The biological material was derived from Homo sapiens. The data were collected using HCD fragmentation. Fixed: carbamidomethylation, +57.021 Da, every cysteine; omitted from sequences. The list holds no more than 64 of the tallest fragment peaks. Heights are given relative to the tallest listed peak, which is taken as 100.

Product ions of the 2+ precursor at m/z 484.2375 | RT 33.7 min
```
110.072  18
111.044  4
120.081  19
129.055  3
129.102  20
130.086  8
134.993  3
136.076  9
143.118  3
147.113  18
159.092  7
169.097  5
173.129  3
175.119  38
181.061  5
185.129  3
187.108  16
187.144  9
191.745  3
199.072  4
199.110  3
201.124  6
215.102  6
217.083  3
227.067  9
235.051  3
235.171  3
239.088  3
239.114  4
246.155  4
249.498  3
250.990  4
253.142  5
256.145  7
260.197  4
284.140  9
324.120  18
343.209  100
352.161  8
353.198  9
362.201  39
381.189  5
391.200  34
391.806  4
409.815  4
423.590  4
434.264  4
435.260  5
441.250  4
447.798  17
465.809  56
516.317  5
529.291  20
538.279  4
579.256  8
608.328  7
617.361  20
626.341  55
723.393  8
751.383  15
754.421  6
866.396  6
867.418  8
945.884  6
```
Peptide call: EDPPWPAR, probability 99%
PTMs: none
Molecular formula: C44H62N12O13
Explained intensity: 40%
Protein's organism: Homo sapiens
Precursor neutral mass: 966.460 Da
Fragment ions: 343.209 [y3], 626.341 [y5], 362.201 [y6++], 175.119 [y1], 529.291 [y4], 324.120 [b3-H2O], 227.067 [b2-H2O], 723.393 [y6], 159.092 [W immonium], 246.155 [y2], 217.083 [a2]